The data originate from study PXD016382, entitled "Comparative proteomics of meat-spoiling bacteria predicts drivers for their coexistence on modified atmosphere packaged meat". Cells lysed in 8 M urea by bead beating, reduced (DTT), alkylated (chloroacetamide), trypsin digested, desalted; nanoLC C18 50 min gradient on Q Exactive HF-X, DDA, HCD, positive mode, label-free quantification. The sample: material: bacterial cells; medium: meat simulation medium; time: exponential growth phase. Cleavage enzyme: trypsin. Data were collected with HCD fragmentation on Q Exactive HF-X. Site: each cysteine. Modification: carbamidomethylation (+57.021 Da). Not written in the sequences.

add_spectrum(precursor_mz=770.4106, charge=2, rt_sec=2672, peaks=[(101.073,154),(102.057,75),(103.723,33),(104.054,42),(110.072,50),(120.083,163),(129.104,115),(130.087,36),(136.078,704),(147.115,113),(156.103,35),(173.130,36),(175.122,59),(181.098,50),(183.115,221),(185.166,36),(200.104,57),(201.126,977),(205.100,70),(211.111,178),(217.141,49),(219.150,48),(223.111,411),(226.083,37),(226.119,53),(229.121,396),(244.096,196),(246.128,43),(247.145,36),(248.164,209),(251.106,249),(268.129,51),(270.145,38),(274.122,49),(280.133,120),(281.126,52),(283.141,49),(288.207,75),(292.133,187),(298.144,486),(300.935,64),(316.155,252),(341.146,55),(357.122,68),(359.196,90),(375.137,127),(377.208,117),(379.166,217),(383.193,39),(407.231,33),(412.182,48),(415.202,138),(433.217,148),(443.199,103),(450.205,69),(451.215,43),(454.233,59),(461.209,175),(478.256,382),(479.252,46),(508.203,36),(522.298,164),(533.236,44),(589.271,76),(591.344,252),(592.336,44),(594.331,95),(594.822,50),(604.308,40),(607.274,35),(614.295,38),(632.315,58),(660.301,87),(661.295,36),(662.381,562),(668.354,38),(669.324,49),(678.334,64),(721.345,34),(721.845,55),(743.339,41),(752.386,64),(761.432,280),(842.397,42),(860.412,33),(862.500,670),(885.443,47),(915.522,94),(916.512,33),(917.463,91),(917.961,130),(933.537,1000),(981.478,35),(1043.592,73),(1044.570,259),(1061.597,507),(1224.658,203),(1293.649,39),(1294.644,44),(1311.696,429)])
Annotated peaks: 101.07 immonium Q | 102.06 a(1) | 129.10 y(1)-H2O | 130.09 y(1)-NH3 | 136.08 immonium Y | 147.12 y(1) | 200.10 int(QA) | 201.13 a(2) | 211.11 b(2)-H2O | 223.11 int(SY-CO) | 229.12 b(2) | 248.16 y(2) | 251.11 int(SY) | 292.13 int(YQ) | 298.14 b(3)-H2O | 316.16 b(3) | 359.20 y(3)-H2O | 377.21 y(3) | 379.17 int(SYQ) | 450.21 int(SYQA) | 461.21 b(4)-H2O | 478.26 y(4) | 522.30 y(10)-H2O(2+) | 589.27 b(5)-H2O | 591.34 y(5) | 607.27 b(5) | 660.30 b(6)-H2O | 661.30 b(6)-NH3 | 662.38 y(6) | 862.50 y(8) | 915.52 y(9)-H2O | 916.51 y(9)-NH3 | 933.54 y(9) | 1043.59 y(10)-H2O | 1044.57 y(10)-NH3 | 1061.60 y(10) | 1224.66 y(11) | 1311.70 y(12)
Interpretation: EVSYQATVALTETK
Est. probability: 0.99
Not ruled out: nothing close
Mods: none; Monoisotopic mass: 1538.7828 Da; Error: +15.5 ppm; Intensity explained: 71%; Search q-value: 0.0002; Observed mass: 1538.807 Da; Order taken from the database: E1-V2, T7-V8